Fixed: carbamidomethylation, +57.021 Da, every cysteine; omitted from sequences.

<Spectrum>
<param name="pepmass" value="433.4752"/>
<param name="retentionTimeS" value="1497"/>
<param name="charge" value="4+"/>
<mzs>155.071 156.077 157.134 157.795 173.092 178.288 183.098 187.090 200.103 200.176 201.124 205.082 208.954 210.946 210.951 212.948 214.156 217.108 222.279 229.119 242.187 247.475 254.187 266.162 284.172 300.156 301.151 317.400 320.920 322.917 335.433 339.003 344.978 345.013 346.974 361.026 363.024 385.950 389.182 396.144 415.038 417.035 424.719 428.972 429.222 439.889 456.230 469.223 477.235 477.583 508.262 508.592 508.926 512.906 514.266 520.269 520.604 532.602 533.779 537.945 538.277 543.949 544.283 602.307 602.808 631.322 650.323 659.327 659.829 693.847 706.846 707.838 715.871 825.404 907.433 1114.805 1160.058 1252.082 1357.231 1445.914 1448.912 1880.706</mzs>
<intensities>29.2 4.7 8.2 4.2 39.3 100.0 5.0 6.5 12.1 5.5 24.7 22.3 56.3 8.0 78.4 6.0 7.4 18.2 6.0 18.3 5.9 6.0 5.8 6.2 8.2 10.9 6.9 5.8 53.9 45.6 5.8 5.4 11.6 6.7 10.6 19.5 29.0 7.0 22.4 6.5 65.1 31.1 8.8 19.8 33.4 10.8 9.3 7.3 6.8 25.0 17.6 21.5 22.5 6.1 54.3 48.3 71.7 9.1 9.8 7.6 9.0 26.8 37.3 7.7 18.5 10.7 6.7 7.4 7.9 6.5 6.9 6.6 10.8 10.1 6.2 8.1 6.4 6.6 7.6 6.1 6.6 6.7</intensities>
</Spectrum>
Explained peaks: 284.172 y2 +HK; 631.322 y5 +FAE; 825.404 y7 +GH; 477.235 y8²⁺ +Q; 533.779 y9²⁺ +L; 602.307 y10²⁺ +H; 659.327 y11²⁺ +N; 439.889 y11³⁺; 715.871 y12²⁺ +I; 477.583 y12³⁺; 520.269 y13³⁺ +Q; 543.949 y14³⁺ +A; 173.092 b2 +TA; 301.151 b3 +Q; 266.162 y2-H2O; 650.323 y11-H2O²⁺; 428.972 prec-H2O⁴⁺; 429.222 prec-NH3⁴⁺; 520.604 y13³⁺ isotope; 544.283 y14³⁺ isotope; 659.829 y11²⁺ isotope
Best match: TAQINHLQGHFAEHK, 99%
Formula: C76H115N25O22
Monoisotopic mass: 1729.8649 Da
Mass error: +3.9 ppm
Bond coverage: 10 of 14
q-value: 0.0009
Protein: Small ribosomal subunit protein uS15 (rpsO, Q8X9M2)
Taxon: Escherichia coli
Specificity: one end was not made by the enzyme
Stretches of unproven order: G9-H10, F11-E13, H14-K15

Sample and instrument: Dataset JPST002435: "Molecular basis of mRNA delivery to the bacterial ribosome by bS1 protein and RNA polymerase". The sample was sourced from Escherichia coli. Recorded for this sample: fraction: peptide SEC fraction 10. Enzyme: trypsin. Tandem mass spectra were obtained on Orbitrap Fusion Lumos by means of HCD fragmentation.